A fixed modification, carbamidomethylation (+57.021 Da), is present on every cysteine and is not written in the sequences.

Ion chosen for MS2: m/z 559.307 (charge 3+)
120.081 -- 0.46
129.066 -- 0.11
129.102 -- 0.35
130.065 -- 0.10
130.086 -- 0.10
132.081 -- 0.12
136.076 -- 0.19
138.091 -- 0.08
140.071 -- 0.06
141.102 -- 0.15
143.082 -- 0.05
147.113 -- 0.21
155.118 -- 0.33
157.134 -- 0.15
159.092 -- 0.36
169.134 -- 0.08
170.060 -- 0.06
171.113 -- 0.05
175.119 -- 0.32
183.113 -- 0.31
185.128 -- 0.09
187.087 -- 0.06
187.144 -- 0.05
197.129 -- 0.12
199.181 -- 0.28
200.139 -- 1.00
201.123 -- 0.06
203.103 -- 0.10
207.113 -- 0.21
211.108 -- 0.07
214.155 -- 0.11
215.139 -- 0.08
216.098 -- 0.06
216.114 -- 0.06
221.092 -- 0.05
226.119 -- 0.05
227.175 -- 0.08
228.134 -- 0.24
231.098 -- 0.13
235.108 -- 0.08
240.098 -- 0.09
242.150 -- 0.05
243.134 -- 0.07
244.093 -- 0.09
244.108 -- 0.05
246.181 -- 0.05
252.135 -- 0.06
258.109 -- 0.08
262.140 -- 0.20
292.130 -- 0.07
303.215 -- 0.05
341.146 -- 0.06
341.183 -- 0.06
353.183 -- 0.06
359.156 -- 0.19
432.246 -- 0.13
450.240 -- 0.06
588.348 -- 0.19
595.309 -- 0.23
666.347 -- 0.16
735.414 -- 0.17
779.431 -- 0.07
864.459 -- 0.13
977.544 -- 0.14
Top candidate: NLTEQILEFGEVKR
Chance of being right: 99%
PTMs: none; Calculated monoisotopic mass: 1674.8941 Da; Backbone bonds with an ion: 7 of 13; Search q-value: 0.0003; Neutral mass: 1674.899 Da
Assignments: 120.081 = immonium F, 175.119 = y1, 200.139 = a2, 211.108 = b2-NH3, 228.134 = b2, 303.215 = y2, 341.146 = TEQ-H2O internal, 359.156 = TEQ internal, 588.348 = y5, 735.414 = y6, 864.459 = y7, 977.544 = y8

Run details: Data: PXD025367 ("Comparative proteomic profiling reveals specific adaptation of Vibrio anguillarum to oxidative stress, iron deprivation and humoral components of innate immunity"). The biological source of the sample is Vibrio anguillarum. The digest was prepared with trypsin. Fragmentation by HCD; spectra measured on Q Exactive.